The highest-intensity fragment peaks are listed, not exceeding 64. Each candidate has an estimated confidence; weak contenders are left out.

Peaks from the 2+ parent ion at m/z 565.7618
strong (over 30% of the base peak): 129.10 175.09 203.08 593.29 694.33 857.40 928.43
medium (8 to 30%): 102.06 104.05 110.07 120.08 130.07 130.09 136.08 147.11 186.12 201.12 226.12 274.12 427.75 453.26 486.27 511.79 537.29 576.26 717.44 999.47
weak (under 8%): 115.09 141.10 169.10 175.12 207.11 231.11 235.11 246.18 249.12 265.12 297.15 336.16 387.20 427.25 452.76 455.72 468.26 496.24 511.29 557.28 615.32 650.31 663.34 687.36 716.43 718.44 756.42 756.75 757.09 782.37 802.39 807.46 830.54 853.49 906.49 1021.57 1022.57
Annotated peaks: 175.12 is y(1), 496.24 is y(3), 593.29 is y(4), 297.15 is y(4)²⁺, 694.33 is y(5), 857.40 is y(6), 928.43 is y(7), 999.47 is y(8), 203.08 is b(2), 274.12 is b(3), 576.26 is y(4)-NH3, 455.72 is y(7)-H2O²⁺, 175.09 is a(2), 207.11 is internal AY-CO, 235.11 is internal AY, 265.12 is internal YT, 336.16 is internal AYT, 104.05 is immonium M, 120.08 is immonium F, 136.08 is immonium Y
Peptide: MAAYTPC[+71.0371]FR [75%]
Precursor neutral mass: 1129.509 Da

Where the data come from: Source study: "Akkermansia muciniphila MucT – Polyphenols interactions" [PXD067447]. In terms of species, the sample is from Akkermansia muciniphila ATCC BAA-835. Recorded for this sample: strain: MucT (ATCC BAA-835); material: cells; medium: basal medium; treatment: vehicle control; time: 12 h. The proteins underwent trypsin digestion. Mass spectrometer: Orbitrap Exploris 480. Fragmentation method: HCD.